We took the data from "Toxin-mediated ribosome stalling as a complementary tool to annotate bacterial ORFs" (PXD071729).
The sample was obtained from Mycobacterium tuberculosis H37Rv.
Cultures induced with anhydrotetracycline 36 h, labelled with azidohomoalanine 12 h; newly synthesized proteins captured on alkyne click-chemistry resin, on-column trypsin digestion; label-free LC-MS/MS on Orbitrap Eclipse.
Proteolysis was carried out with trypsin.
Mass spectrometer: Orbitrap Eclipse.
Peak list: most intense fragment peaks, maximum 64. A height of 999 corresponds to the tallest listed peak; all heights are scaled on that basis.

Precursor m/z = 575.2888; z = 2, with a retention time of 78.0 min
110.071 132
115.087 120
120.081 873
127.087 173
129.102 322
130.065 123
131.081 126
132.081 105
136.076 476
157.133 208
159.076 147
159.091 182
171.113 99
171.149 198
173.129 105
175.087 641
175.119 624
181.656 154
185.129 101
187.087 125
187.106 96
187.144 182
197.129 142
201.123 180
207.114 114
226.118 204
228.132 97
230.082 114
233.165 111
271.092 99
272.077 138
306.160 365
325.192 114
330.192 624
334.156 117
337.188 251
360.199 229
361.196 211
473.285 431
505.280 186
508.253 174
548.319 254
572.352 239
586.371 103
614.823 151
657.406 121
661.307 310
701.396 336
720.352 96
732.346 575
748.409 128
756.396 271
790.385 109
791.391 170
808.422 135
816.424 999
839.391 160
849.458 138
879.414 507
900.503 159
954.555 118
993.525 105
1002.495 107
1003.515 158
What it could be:
- FWDEVIANR (0.99)
Modified residues: none
Formula: C53H76N14O15
Monoisotopic mass: 1148.5615 Da
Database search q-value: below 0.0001
Taxon: Mycobacterium tuberculosis
Measured neutral mass: 1148.563 Da
Residues the ladder does not order: A7-N8
Interpreted peaks:
110.071 132 ?
115.087 120 ?
120.081 873 imm F
127.087 173 ?
129.102 322 ?
130.065 123 ?
131.081 126 ?
132.081 105 ?
136.076 476 ?
157.133 208 ?
159.076 147 ?
159.091 182 imm W
171.113 99 ?
171.149 198 ?
173.129 105 ?
175.087 641 ?
175.119 624 y1+
181.656 154 ?
185.129 101 ?
187.087 125 ?
187.106 96 ?
187.144 182 ?
197.129 142 ?
201.123 180 ?
207.114 114 ?
226.118 204 ?
228.132 97 ?
230.082 114 ?
233.165 111 ?
271.092 99 ?
272.077 138 ?
306.160 365 a2+
325.192 114 ?
330.192 624 ?
334.156 117 b2+
337.188 251 ?
360.199 229 y3+
361.196 211 ?
473.285 431 y4+
505.280 186 ?
508.253 174 ?
548.319 254 ?
572.352 239 y5+
586.371 103 ?
614.823 151 ?
657.406 121 ?
661.307 310 ?
701.396 336 y6+
720.352 96 ?
732.346 575 ?
748.409 128 ?
756.396 271 ?
790.385 109 b6+
791.391 170 ?
808.422 135 ?
816.424 999 y7+
839.391 160 ?
849.458 138 ?
879.414 507 ?
900.503 159 ?
954.555 118 ?
993.525 105 ?
1002.495 107 y8+
1003.515 158 ?